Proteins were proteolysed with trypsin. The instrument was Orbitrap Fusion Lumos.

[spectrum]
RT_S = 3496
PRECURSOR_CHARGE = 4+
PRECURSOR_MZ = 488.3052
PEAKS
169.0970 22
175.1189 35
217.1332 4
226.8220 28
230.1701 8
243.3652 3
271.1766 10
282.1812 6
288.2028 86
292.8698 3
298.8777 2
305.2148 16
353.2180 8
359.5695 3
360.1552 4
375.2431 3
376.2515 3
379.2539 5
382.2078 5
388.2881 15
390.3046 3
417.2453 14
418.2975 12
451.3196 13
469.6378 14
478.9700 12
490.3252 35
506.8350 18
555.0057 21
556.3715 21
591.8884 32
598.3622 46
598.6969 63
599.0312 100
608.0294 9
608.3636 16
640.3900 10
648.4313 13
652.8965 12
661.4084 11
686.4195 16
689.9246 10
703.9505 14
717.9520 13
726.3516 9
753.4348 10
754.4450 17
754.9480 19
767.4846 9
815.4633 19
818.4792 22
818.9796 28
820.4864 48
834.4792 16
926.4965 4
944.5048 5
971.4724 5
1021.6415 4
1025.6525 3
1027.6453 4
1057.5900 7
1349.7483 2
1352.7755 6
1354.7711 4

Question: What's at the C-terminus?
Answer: R, that is, arginine.

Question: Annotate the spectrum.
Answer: 175.1189 -> y1 | 271.1766 -> y2-NH3 | 288.2028 -> y2 | 305.2148 -> tag ion | 379.2539 -> b4+++ | 417.2453 -> y3 | 478.9700 -> b7+++ | 555.0057 -> b9+++ | 652.8965 -> b6-NH3++ | 661.4084 -> b6++ | 686.4195 -> y6 | 717.9520 -> b7++ | 767.4846 -> b8++ | 815.4633 -> y7 | 926.4965 -> y8-H2O | 944.5048 -> y8 | 1057.5900 -> y9

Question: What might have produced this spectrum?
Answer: (tmtpro)-K(tmtpro)RLEEGLVELR - 99%